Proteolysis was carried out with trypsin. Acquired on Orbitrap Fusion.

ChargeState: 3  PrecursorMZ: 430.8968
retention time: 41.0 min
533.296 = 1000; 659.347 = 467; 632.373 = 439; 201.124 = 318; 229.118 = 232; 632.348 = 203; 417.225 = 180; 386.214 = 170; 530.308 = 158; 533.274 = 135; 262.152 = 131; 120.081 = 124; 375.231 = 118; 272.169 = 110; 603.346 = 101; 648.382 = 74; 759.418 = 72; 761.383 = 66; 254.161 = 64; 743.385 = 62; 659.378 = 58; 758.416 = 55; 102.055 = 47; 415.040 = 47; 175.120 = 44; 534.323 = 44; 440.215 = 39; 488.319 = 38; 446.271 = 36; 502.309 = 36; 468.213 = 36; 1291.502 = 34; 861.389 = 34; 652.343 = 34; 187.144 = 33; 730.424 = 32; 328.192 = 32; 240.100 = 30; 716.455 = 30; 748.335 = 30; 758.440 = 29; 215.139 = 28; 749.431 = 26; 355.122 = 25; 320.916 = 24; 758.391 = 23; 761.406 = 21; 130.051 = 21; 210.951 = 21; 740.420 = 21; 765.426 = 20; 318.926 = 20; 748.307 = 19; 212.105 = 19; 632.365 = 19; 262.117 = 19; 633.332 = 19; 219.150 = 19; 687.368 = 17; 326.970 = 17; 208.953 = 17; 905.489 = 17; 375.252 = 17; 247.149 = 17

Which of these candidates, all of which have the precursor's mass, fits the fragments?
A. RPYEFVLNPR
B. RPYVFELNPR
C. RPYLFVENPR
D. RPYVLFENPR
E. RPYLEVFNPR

It's E: RPYLEVFNPR.

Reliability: 0.99
What each peak is:
- 102.055: Imm-E
- 120.081: Imm-F
- 175.120: y1
- 254.161: b2
- 272.169: y2
- 386.214: y3
- 417.225: b3
- 502.309: a4
- 530.308: b4
- 533.274: y4
- 632.348: y5
- 659.347: b5
- 730.424: a6
- 740.420: b6-18
- 743.385: y6-18
- 758.416: b6
- 761.383: y6
- 905.489: b7